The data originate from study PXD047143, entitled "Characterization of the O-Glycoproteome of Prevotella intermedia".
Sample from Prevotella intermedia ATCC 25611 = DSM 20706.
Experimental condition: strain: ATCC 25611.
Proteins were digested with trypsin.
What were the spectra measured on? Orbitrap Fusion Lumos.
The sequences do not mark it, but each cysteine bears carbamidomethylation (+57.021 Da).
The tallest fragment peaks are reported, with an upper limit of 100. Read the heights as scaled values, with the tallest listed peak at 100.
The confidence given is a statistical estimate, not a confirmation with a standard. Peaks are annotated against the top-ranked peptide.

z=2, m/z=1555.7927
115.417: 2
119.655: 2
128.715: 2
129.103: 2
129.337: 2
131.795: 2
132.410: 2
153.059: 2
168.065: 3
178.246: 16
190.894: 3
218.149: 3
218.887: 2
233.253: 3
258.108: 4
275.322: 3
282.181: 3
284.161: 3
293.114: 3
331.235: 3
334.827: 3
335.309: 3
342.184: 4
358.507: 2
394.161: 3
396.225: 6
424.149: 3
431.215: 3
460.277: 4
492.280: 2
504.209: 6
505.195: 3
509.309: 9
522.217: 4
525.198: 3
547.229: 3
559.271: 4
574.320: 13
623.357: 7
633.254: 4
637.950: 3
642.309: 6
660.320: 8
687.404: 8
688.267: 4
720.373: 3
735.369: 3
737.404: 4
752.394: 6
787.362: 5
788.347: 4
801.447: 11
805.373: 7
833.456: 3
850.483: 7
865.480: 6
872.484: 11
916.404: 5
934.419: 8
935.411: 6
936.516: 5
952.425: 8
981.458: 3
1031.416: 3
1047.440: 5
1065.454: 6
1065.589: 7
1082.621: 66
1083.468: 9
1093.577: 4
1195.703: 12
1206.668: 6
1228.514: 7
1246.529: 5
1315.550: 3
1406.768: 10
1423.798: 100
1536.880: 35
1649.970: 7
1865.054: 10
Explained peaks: 218.149 is y2 +AK | 331.235 is y3 +L | 460.277 is y4 +E | 574.320 is y5 +N | 687.404 is y6 +I | 801.447 is y7 +N | 872.484 is y8 +A | 1082.621 is y10 +PL | 1195.703 is y11 +L | 1423.798 is y13 +PM | 1536.880 is y14 +L | 1649.970 is y15 +I | 1865.054 is y17 +SQ | 431.215 is b4 | 559.271 is b5 +Q | 660.320 is b6 +T | 952.425 is b8 +YE | 1083.468 is b9 +M | 1246.529 is b10 +Y | 129.103 is y1-18 | 1065.589 is y10-17 | 1406.768 is y13-17 | 284.161 is b3-18 | 642.309 is b6-18 | 805.373 is b7-18 | 934.419 is b8-18 | 1065.454 is b9-18 | 1228.514 is b10-18 | 1315.550 is b11-18 | 258.108 is internal-EQ | 282.181 is internal-PLA | 293.114 is internal-YE | 342.184 is internal-LPM | 394.161 is internal-TYE | 396.225 is internal-PLAN | 509.309 is internal-PLANI | 522.217 is internal-EQTY | 525.198 is internal-TYEM | 623.357 is internal-PMLPLA
Top hit: STIEQTYEMYSQILPMLPLANINELAK
P(correct): 0.99
Chemical formula: C139H224N32O44S2 | Theoretical neutral mass: 3109.5716 Da | Intensity explained: 73% | Backbone bonds with an ion: 18 of 26 | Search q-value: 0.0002 | Precursor neutral mass: 3109.571 Da | Specificity: one end was not made by the enzyme | Order not shown by the fragments: S1-E4, Y7-E8, S11-Q12, P15-M16, P18-L19, A26-K27